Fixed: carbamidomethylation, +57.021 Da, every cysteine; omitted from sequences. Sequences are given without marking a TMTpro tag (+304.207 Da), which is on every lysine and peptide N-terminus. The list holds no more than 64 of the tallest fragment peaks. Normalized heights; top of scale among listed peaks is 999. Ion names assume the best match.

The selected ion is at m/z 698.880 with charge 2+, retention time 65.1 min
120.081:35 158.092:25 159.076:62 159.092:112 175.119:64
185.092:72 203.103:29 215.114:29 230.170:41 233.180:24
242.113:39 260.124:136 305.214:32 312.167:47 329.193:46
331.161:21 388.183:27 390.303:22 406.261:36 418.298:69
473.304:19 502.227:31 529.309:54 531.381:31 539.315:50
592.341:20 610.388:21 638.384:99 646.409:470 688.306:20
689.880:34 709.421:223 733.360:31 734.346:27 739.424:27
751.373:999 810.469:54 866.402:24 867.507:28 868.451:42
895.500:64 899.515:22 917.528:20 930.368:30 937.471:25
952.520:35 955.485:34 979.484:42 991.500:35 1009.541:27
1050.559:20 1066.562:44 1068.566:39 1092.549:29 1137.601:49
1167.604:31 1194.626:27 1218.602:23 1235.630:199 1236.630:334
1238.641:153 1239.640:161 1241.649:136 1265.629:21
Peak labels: y1 175.119 | y3 329.193 | y5 529.309 | y8 991.500 | b1 406.261 | b2 592.341 | b4 868.451 | b5 955.485 | b6 1068.566 | y1-NH3 158.092 | y2-NH3 215.114 | y3-NH3 312.167 | b5-H2O 937.471 | b6-H2O 1050.559 | parent-H2O^2 689.880 | immonium F 120.081 | immonium W 159.092 | tag ion 305.214
Proposed peptide: TWFESIPGR
Match confidence: 0.90
Mods: only the fixed ones | Calculated monoisotopic mass: 1395.7471 Da | Explained intensity: 15% | Taxon: Mus musculus | Neutral mass: 1395.745 Da | Order taken from the database: F3-E4, P7-G8

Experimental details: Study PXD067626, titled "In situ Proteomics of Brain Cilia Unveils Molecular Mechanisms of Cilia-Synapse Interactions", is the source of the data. Species of origin: Mus musculus. Experimental condition: extract: streptavidin-enriched biotinylated proteins; fraction: fraction 9. The digestion used trypsin. Ion dissociation was performed by HCD.